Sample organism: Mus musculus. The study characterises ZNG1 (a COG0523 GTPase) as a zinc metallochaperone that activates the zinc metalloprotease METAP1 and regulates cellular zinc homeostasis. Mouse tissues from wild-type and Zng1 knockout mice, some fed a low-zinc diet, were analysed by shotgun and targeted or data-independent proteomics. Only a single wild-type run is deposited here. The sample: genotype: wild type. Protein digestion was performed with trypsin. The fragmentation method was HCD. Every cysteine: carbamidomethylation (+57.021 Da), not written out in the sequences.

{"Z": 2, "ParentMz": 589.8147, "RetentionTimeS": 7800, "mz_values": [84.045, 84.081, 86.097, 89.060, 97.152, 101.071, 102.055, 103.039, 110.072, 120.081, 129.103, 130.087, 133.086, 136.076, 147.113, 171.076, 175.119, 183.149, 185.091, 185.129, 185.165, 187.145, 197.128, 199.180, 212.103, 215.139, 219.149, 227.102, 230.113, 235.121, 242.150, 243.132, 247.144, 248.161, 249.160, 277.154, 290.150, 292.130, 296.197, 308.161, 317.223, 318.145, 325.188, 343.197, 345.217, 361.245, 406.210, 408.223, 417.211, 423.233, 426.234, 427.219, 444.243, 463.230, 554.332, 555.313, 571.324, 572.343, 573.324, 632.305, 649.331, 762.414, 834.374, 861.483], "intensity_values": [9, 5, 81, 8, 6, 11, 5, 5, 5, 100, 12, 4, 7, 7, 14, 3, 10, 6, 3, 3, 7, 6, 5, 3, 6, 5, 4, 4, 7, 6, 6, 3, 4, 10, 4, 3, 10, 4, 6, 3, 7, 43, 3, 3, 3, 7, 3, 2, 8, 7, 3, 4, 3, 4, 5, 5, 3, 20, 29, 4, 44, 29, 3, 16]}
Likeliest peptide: [Formyl]-AAFVLPEFTR - probable, 90%
PTMs: formylation on the N-terminus
Elemental formula: C56H83N13O15
Calculated mass: 1177.6132 Da
Error: +1.4 ppm
Explained intensity: 57%
Bonds covered: 6 of 9
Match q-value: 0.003
Source protein: Spermidine synthase (Srm, Q64674)
Residues: 286-295
Order taken from the database: A1-A2, P6-E7, F8-T9
Ion assignments: [(120.08, "immonium F"), (86.10, "immonium L/I"), (649.33, "y5"), (318.15, "b3"), (762.41, "y6"), (861.48, "y7"), (175.12, "y1"), (290.15, "a3"), (84.05, "immonium E-H2O"), (417.21, "b4"), (423.23, "y3"), (102.06, "immonium E"), (227.10, "int(PE)"), (219.15, "int(FV-CO)"), (632.31, "y5-NH3"), (247.14, "int(FV)"), (406.21, "y3-NH3"), (171.08, "b2")]